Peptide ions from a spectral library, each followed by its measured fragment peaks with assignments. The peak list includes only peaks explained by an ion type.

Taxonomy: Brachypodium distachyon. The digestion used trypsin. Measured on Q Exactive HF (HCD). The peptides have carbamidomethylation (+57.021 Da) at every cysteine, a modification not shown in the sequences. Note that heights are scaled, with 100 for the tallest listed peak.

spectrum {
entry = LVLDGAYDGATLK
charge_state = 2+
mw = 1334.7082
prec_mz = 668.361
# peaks
(129.102, 15) [y(1)-H2O]
(130.087, 6) [y(1)-NH3]
(136.076, 6) [Y immonium]
(147.113, 11) [y(1)]
(185.165, 100) [a(2)]
(201.123, 9) [int LD-CO]
(213.160, 62) [b(2)]
(229.118, 9) [int LD]
(244.093, 4) [int DGA]
(260.197, 3) [y(2)]
(286.138, 4) [int LDG]
(357.177, 5) [int LDGA]
(361.246, 6) [y(3)]
(432.278, 3) [y(4)]
(489.304, 15) [y(5)]
(604.332, 8) [y(6)]
(767.389, 15) [y(7)]
(838.429, 4) [y(8)]
(877.440, 4) [y(9)-H2O]
(895.452, 22) [y(9)]
(992.464, 3) [y(10)-H2O]
(1010.475, 28) [y(10)]
(1105.550, 2) [y(11)-H2O]
(1123.563, 28) [y(11)]
}
Certainty: 0.99

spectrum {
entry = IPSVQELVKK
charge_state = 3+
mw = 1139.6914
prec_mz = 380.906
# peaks
(129.102, 92) [y(1)-H2O]
(130.087, 28) [y(1)-NH3]
(147.113, 50) [y(1)]
(183.149, 20) [a(2)]
(211.144, 11) [b(2)]
(257.197, 7) [y(2)-H2O]
(275.208, 38) [y(2)]
(284.160, 15) [int PSV]
(315.169, 8) [int SVQ]
(343.209, 21) [y(9)³⁺]
(374.278, 25) [y(3)]
(375.234, 28) [parent-NH3³⁺]
(412.220, 16) [int PSVQ]
(465.785, 14) [y(8)²⁺]
(470.263, 9) [int VQEL]
(487.359, 19) [y(4)]
(514.307, 100) [y(9)²⁺]
(541.262, 21) [int PSVQE]
(616.404, 20) [y(5)]
(654.348, 15) [b(6)]
(727.432, 13) [y(6)-NH3]
(744.464, 30) [y(6)]
(843.529, 15) [y(7)]
(930.565, 26) [y(8)]
}
Certainty: 0.99

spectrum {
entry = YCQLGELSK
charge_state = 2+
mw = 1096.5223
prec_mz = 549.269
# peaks
(129.102, 97) [y(1)-H2O]
(130.086, 21) [y(1)-NH3]
(136.076, 100) [Y immonium]
(147.113, 30) [y(1)]
(216.134, 19) [y(2)-H2O]
(234.145, 19) [y(2)]
(258.145, 10) [y(5)-H2O²⁺]
(296.106, 7) [a(2)]
(300.154, 7) [int LGE]
(324.101, 17) [b(2)]
(347.229, 9) [y(3)]
(646.379, 18) [y(6)]
(756.429, 7) [y(7)-H2O]
(757.410, 23) [y(7)-NH3]
(774.436, 15) [y(7)]
(934.469, 9) [y(8)]
}
Certainty: 0.99

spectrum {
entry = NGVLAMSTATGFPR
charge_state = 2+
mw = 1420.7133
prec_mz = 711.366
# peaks
(120.081, 12) [F immonium]
(144.076, 8) [a(2)]
(172.072, 63) [b(2)]
(175.119, 20) [y(1)]
(185.127, 7) [int LA]
(185.165, 6) [int VL-CO]
(213.160, 5) [int VL]
(243.145, 17) [a(3)]
(253.131, 7) [b(3)-H2O]
(254.112, 16) [b(3)-NH3]
(255.145, 10) [y(2)-NH3]
(271.140, 100) [b(3)]
(272.172, 18) [y(2)]
(384.225, 10) [b(4)]
(438.238, 7) [b(5)-NH3]
(455.262, 6) [b(5)]
(476.261, 9) [y(4)]
(577.309, 10) [y(5)]
(648.346, 13) [y(6)]
(749.395, 15) [y(7)]
(836.427, 42) [y(8)]
(967.466, 45) [y(9)]
(1038.502, 50) [y(10)]
(1151.588, 57) [y(11)]
}
Certainty: 0.99